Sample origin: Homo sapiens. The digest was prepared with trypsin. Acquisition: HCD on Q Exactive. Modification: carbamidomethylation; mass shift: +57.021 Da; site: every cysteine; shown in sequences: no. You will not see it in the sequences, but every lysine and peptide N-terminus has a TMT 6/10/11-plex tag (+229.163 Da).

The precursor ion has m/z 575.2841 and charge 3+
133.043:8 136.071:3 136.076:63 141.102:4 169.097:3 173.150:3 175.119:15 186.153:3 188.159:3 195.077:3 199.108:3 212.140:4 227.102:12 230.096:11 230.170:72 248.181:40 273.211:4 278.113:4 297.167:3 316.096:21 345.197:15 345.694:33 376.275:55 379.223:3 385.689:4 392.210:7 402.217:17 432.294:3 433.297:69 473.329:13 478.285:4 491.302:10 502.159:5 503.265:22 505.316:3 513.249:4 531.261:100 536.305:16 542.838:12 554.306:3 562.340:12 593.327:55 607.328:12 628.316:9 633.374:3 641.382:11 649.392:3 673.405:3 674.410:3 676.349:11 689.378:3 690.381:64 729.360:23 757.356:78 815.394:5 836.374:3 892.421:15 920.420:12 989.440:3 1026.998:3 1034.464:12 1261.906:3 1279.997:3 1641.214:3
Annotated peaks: 133.043 -> imm. C(cam) | 136.076 -> imm. Y | 199.108 -> EP-28 internal | 227.102 -> EP internal | 230.170 -> whole tag | 278.113 -> YN internal | 297.167 -> y3^2+ | 345.197 -> b1 | 345.694 -> y4^2+ | 376.275 -> y1 | 402.217 -> b2 | 433.297 -> y2 | 503.265 -> a3 | 513.249 -> b3-18 | 531.261 -> b3 | 593.327 -> y3 | 628.316 -> b4 | 690.381 -> y4 | 729.360 -> a5 | 757.356 -> b5 | 892.421 -> a6 | 920.420 -> b6 | 1034.464 -> b7
Interpretation: DGEPEYNPCGK (99%)
Molecular formula: C68[13C]8H116N16[15N]2O25S | Explained intensity: 73% | Backbone bonds with an ion: 10 of 10 | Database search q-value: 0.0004 | Protein: Calpain-7 (CAPN7, Q9Y6W3) | Species: Homo sapiens